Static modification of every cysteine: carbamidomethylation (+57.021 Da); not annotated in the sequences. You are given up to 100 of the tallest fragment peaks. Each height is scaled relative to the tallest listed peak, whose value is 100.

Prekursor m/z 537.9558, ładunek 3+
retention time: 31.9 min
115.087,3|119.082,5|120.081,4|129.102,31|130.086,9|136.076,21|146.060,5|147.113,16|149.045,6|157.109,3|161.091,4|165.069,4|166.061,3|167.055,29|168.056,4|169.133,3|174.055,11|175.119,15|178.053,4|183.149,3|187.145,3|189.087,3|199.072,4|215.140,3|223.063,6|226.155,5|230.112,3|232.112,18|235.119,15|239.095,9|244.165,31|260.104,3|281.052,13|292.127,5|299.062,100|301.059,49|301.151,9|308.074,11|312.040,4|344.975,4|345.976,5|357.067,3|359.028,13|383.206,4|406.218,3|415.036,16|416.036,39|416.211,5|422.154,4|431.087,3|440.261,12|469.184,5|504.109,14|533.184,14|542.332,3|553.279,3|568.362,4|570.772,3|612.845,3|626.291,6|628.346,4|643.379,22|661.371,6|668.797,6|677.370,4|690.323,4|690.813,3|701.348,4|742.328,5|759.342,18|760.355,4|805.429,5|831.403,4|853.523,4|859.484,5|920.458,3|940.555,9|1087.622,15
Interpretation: CVQKENPLTQAVPK - 0.99
Formula: C69H118N20O22S | Cleavages seen: 7 of 13 | From protein: Complement component C7 (C7, P10643) | Location: 688-701 | Taxon: Homo sapiens | Order not shown by the fragments: C1-V2, K4-N6, P7-L8, Q10-V12
Fragment ions: 129.10 (y1-H2O) | 130.09 (y1-NH3) | 147.11 (y1) | 226.16 (y2-H2O) | 232.11 (a2) | 244.17 (y2) | 260.10 (b2) | 542.33 (y5) | 612.85 (y11²⁺) | 643.38 (y6) | 742.33 (b6-NH3) | 759.34 (b6) | 853.52 (y8)

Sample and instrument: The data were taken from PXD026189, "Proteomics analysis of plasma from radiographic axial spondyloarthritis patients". organism=Homo sapiens. Experimental condition: material: depleted plasma; time: baseline; treatment: none (pre-treatment); clinical group: axial spondyloarthritis, non-responder. Peptides were produced with trypsin as the protease. Mass spectrometer used: Q Exactive HF.